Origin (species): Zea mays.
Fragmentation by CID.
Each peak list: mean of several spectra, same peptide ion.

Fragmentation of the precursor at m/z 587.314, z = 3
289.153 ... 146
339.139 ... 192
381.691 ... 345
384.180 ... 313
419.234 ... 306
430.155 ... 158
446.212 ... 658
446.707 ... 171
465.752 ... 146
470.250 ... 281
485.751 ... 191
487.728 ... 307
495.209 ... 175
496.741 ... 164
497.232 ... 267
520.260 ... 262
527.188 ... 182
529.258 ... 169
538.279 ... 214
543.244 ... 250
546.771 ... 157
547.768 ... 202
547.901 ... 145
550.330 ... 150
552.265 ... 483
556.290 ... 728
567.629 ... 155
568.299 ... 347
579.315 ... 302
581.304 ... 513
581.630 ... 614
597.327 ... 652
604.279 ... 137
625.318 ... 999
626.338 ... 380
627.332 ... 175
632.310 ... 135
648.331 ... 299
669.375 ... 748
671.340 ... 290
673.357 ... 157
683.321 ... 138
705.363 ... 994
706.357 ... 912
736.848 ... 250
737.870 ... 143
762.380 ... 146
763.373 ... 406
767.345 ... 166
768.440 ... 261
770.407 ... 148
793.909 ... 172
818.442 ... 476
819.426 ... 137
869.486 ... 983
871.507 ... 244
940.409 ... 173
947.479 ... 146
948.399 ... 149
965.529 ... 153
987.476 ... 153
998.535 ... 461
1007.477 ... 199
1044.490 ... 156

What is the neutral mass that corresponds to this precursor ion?
Subtract 1.00728 from the m/z and multiply the result by 3: 1758.920 Da.

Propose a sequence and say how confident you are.
REEPLHETVLHMIR, probability 99%

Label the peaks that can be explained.
ion	m/z
b6++	381.69
y3	419.23
b7++	446.21
b7++ M+1	446.71
b8-H2O++	487.73
b4-NH3	495.21
b8++	496.74
y4-H2O	538.28
y4	556.29
y9++	568.30
precursor-H2O+++	581.30
precursor-NH3+++	581.63
a5	597.33
b5	625.32
y5	669.38
b11++	671.34
y11++	673.36
b12++	736.85
y12++	737.87
b6	762.38
y6	768.44
y13-NH3++	793.91
y7	869.49
y8	998.54

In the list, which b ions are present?
b5, b6, b7, b8, b11 and b12.